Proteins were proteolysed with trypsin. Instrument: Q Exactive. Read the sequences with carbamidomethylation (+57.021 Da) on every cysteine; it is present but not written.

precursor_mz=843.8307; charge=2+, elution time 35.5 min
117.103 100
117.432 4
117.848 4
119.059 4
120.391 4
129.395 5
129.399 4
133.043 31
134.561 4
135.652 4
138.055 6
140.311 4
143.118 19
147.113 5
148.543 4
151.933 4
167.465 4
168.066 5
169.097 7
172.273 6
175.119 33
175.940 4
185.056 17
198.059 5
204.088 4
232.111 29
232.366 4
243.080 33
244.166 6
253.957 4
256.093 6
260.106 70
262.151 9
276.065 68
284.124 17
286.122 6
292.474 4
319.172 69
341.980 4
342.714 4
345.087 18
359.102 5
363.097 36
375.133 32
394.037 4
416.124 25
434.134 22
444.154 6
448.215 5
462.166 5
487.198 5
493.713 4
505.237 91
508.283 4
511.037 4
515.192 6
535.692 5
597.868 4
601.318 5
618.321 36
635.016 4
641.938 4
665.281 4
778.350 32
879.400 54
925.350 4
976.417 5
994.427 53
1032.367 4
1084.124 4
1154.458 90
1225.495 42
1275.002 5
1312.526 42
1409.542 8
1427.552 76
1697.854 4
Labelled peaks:
| m/z | ion |
|---|---|
| 175.119 | y1 |
| 262.151 | y2 |
| 319.172 | y3 |
| 448.215 | y4 |
| 505.237 | y5 |
| 618.321 | y6 |
| 778.350 | y7 |
| 879.400 | y8 |
| 994.427 | y9 |
| 1154.458 | y10 |
| 1225.495 | y11 |
| 1312.526 | y12 |
| 1427.552 | y13 |
| 260.106 | b2 |
| 375.133 | b3 |
| 462.166 | b4 |
| 976.417 | y9-H2O |
| 1409.542 | y13-H2O |
| 444.154 | b4-H2O |
| 515.192 | b5-H2O |
| 232.111 | a2 |
| 276.065 | internal CD |
| 345.087 | internal CDS-H2O |
| 363.097 | internal CDS |
| 434.134 | internal CDSA |
| 133.043 | immonium C(cam) |
Best hit: VCDSACDTCIGEGSR, confident
Modifications: only the fixed ones; Formula: C62H103N21O28S3; Calculated monoisotopic mass: 1685.6444 Da; Precursor mass error: +1.5 ppm; Matched intensity: 70%; Bond coverage: 13 of 14; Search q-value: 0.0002; Neutral mass: 1685.647 Da; Order not shown by the fragments: V1-C2